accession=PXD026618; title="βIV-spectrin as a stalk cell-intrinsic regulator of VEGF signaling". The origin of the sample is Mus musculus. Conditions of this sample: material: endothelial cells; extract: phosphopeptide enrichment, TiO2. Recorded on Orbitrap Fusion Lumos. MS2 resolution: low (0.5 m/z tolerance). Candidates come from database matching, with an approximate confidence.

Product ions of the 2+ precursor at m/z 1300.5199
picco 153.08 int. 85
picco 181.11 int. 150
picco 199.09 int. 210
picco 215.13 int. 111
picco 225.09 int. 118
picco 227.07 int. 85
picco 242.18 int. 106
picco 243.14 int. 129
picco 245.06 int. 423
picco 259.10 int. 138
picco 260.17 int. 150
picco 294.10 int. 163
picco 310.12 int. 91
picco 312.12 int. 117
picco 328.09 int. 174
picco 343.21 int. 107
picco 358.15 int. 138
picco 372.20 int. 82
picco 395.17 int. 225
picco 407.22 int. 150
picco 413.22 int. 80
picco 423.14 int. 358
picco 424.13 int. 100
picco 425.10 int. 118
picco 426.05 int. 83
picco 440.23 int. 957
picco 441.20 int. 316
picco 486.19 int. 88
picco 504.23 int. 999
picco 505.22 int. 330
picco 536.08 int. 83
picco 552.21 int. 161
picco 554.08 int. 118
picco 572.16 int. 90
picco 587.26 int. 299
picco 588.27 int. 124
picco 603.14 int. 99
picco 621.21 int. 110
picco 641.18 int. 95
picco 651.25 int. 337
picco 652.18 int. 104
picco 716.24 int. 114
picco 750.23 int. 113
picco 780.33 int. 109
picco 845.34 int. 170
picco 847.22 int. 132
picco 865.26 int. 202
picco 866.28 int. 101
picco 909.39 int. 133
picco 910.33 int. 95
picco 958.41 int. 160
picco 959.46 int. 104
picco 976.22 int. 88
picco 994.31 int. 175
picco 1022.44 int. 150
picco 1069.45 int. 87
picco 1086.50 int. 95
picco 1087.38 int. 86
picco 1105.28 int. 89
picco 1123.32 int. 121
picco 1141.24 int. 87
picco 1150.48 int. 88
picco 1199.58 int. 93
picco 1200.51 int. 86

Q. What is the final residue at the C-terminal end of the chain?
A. K, that is, lysine.

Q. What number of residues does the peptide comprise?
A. Number of residues: 20.

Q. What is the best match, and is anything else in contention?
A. ELS[+79.9663]EES[+79.9663]EDEELQLEEFPM[+15.9949]LK, probability 99%

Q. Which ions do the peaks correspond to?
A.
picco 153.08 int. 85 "n/a"
picco 181.11 int. 150 "n/a"
picco 199.09 int. 210 "n/a"
picco 215.13 int. 111 "a2"
picco 225.09 int. 118 "b2-H2O"
picco 227.07 int. 85 "n/a"
picco 242.18 int. 106 "y2-H2O"
picco 243.14 int. 129 "b2"
picco 245.06 int. 423 "n/a"
picco 259.10 int. 138 "n/a"
picco 260.17 int. 150 "y2"
picco 294.10 int. 163 "n/a"
picco 310.12 int. 91 "n/a"
picco 312.12 int. 117 "b3-H3PO4"
picco 328.09 int. 174 "n/a"
picco 343.21 int. 107 "n/a"
picco 358.15 int. 138 "n/a"
picco 372.20 int. 82 "n/a"
picco 395.17 int. 225 "n/a"
picco 407.22 int. 150 "y3"
picco 413.22 int. 80 "n/a"
picco 423.14 int. 358 "n/a"
picco 424.13 int. 100 "n/a"
picco 425.10 int. 118 "n/a"
picco 426.05 int. 83 "n/a"
picco 440.23 int. 957 "n/a"
picco 441.20 int. 316 "n/a"
picco 486.19 int. 88 "y4-H2O"
picco 504.23 int. 999 "y4"
picco 505.22 int. 330 "y4 isotope"
picco 536.08 int. 83 "n/a"
picco 552.21 int. 161 "n/a"
picco 554.08 int. 118 "n/a"
picco 572.16 int. 90 "n/a"
picco 587.26 int. 299 "n/a"
picco 588.27 int. 124 "n/a"
picco 603.14 int. 99 "n/a"
picco 621.21 int. 110 "n/a"
picco 641.18 int. 95 "n/a"
picco 651.25 int. 337 "y5"
picco 652.18 int. 104 "y5 isotope"
picco 716.24 int. 114 "n/a"
picco 750.23 int. 113 "n/a"
picco 780.33 int. 109 "y6"
picco 845.34 int. 170 "n/a"
picco 847.22 int. 132 "n/a"
picco 865.26 int. 202 "n/a"
picco 866.28 int. 101 "n/a"
picco 909.39 int. 133 "y7"
picco 910.33 int. 95 "y7 isotope"
picco 958.41 int. 160 "n/a"
picco 959.46 int. 104 "n/a"
picco 976.22 int. 88 "n/a"
picco 994.31 int. 175 "n/a"
picco 1022.44 int. 150 "y8"
picco 1069.45 int. 87 "n/a"
picco 1086.50 int. 95 "n/a"
picco 1087.38 int. 86 "n/a"
picco 1105.28 int. 89 "n/a"
picco 1123.32 int. 121 "n/a"
picco 1141.24 int. 87 "n/a"
picco 1150.48 int. 88 "y9"
picco 1199.58 int. 93 "n/a"
picco 1200.51 int. 86 "n/a"

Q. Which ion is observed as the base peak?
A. That's y4 at m/z 504.23, in other words the last 4 residues (PMLK), charge 1+.

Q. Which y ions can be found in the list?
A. y2, y3, y4, y5, y6, y7, y8 and y9.